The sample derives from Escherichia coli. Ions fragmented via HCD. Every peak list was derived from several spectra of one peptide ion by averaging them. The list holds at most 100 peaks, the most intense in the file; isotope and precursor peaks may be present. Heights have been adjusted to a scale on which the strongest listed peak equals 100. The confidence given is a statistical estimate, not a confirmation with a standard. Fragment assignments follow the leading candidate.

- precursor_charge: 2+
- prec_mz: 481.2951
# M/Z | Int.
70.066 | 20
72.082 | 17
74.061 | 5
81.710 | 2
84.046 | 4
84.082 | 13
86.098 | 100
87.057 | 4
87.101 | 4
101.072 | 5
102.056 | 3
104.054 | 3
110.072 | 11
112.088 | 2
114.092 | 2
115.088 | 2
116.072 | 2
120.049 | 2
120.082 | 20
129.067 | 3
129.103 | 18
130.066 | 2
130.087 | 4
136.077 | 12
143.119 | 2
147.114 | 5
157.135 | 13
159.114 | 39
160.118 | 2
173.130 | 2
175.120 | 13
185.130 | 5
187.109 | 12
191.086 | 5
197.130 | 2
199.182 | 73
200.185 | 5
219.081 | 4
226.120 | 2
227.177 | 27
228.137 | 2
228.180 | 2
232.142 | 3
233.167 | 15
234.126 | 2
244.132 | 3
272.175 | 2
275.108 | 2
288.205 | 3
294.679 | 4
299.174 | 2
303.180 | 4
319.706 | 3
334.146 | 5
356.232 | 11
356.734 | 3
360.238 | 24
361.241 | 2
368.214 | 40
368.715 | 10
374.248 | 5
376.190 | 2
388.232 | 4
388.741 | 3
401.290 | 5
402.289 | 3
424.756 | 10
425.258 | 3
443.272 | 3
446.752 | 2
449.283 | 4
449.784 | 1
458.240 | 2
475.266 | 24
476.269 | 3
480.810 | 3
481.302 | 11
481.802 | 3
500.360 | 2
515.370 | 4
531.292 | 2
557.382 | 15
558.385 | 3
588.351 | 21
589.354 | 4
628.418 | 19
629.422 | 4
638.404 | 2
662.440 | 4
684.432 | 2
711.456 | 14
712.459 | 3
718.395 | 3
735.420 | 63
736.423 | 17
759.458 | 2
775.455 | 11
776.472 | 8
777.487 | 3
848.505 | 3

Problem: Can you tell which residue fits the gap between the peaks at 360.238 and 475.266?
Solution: The spacing of 115.028 matches aspartate (D), whose residue mass is 115.027.

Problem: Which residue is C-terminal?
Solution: Arginine (R)

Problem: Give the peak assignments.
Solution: 84.082 (Imm-K-NH3), 86.098 (Imm-L/I), 87.101 (Imm-L/I isotope), 112.088 (Imm-R-NH3), 120.082 (Imm-F), 175.120 (y(1)), 199.182 (a(2)), 200.185 (a(2) isotope), 227.177 (b(2)), 228.180 (b(2) isotope), 232.142 (y(2)), 244.132 (internal-DK), 294.679 (y(5)^2), 356.232 (b(3)-H2O), 360.238 (y(3)), 361.241 (y(3) isotope), 368.214 (y(6)^2), 368.715 (y(6)^2 isotope), 374.248 (b(3)), 376.190 (internal-FID), 424.756 (y(7)^2), 425.258 (y(7)^2 isotope), 458.240 (y(4)-NH3), 475.266 (y(4)), 476.269 (y(4) isotope), 481.302 (precursor^2), 481.802 (precursor^2 isotope), 588.351 (y(5)), 589.354 (y(5) isotope), 718.395 (y(6)-NH3), 735.420 (y(6)), 736.423 (y(6) isotope), 848.505 (y(7))

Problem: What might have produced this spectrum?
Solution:
* LIFIDKGR | confident

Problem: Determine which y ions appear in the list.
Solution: y1, y2, y3, y4, y5, y6 and y7.